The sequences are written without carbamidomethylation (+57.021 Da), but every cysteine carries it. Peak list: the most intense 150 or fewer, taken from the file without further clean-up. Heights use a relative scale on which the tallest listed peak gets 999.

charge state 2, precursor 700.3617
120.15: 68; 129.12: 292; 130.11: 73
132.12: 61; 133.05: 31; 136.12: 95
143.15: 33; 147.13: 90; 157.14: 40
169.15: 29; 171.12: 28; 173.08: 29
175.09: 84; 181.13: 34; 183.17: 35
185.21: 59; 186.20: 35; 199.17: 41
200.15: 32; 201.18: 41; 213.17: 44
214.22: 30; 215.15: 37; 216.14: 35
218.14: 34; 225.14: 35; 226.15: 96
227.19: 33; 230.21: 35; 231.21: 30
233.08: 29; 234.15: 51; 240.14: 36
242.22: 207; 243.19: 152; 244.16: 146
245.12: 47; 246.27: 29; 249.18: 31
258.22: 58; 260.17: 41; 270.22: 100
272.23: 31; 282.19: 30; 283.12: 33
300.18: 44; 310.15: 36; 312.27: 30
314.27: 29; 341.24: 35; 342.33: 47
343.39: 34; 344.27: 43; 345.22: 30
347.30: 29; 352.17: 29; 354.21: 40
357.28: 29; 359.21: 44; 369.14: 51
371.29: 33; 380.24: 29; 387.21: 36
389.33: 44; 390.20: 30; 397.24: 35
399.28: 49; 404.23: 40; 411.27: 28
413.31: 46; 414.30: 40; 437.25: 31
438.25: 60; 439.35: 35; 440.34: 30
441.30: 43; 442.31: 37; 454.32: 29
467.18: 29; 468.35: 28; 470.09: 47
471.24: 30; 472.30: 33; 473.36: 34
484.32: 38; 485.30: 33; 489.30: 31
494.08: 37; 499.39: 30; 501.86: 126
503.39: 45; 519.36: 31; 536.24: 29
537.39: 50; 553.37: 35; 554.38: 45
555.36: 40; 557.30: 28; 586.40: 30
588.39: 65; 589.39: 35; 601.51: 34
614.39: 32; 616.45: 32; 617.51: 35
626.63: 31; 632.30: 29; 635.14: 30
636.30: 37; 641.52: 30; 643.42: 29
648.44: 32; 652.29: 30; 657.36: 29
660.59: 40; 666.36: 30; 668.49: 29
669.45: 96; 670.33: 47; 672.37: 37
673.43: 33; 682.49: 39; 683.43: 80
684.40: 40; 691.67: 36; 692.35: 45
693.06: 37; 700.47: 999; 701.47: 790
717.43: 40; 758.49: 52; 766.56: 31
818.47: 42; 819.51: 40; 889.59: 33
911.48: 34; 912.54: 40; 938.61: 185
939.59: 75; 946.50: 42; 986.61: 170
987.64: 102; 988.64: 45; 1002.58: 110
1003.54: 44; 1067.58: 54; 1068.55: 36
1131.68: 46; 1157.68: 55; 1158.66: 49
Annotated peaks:
m/z 129.12: y1-H2O
m/z 147.13: y1
m/z 215.15: a2
m/z 218.14: y2
m/z 225.14: b2-H2O
m/z 226.15: b2-NH3
m/z 272.23: a3
m/z 282.19: b3-H2O
m/z 283.12: b3-NH3
m/z 300.18: b3
m/z 397.24: b4-NH3
m/z 503.39: y5
m/z 616.45: y6
m/z 666.36: b7-NH3
m/z 683.43: b7
m/z 684.40: b7+i
m/z 691.67: precursor-H2O²⁺
m/z 717.43: y7
m/z 818.47: y8
m/z 889.59: y9
m/z 986.61: y10
m/z 987.64: y10+i
m/z 1157.68: y12
m/z 1158.66: y12+i
Proposed peptide: NQGNPATTIADVAK (0.99)
Modified residues: none
Calculated monoisotopic mass: 1398.7103 Da
Precursor mass error: -1.0 ppm
Matched intensity: 17%
Cleavages seen: 10 of 13
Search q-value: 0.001

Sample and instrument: Sample from Exaiptasia diaphana. The sample: material: host tissue fraction (symbionts removed). Cleavage enzyme: trypsin. Fragment spectra were generated by HCD and measured on Orbitrap Fusion Lumos. Fragment tolerance: 0.5 m/z.